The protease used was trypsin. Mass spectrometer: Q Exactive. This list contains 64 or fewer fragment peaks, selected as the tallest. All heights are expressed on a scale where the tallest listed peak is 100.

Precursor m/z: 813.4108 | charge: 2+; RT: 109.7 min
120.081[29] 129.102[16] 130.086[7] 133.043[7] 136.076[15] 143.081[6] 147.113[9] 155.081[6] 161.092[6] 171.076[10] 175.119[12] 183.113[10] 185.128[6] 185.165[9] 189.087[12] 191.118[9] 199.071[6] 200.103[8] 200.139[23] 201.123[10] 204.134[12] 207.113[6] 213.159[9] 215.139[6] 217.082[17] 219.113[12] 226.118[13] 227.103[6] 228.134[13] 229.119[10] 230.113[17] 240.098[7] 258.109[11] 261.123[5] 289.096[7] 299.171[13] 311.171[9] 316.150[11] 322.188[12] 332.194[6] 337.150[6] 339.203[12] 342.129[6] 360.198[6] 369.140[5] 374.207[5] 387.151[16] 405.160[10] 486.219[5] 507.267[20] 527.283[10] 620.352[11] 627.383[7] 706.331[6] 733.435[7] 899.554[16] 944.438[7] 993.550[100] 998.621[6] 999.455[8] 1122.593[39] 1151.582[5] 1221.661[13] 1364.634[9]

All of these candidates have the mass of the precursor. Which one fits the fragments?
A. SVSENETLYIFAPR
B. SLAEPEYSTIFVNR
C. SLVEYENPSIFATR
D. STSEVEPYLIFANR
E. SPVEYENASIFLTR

It is D, STSEVEPYLIFANR. Matches (b and y ions) = 1 for A, 2 for B, 2 for C, 10 for D and 1 for E.

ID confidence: confident, 99%
Peak assignments: 175.119 = y(1) +R, 360.198 = y(3) +AN, 507.267 = y(4) +F, 620.352 = y(5) +I, 733.435 = y(6) +L, 993.550 = y(8) +PY, 1122.593 = y(9) +E, 1221.661 = y(10) +V, 189.087 = b(2) +ST, 405.160 = b(4) +SE, 171.076 = b(2)-H2O, 258.109 = b(3)-H2O, 387.151 = b(4)-H2O, 486.219 = b(5)-H2O, 161.092 = a(2), 191.118 = FA-CO internal, 199.071 = SE-H2O internal, 201.123 = EV-CO internal, 217.082 = SE internal, 219.113 = FA internal, 227.103 = EP internal, 229.119 = EV internal, 261.123 = PY internal, 316.150 = SEV internal, 332.194 = IFA internal, 374.207 = PYL internal, 120.081 = imm F, 136.076 = imm Y
Looks chimeric with: QAVVEVVPSASALIIK, charge 2, m/z 812.49; its peaks: 147.113 = y(1), 200.103 = b(2), 299.171 = b(3), 527.283 = b(5), 899.554 = y(9), 998.621 = y(10)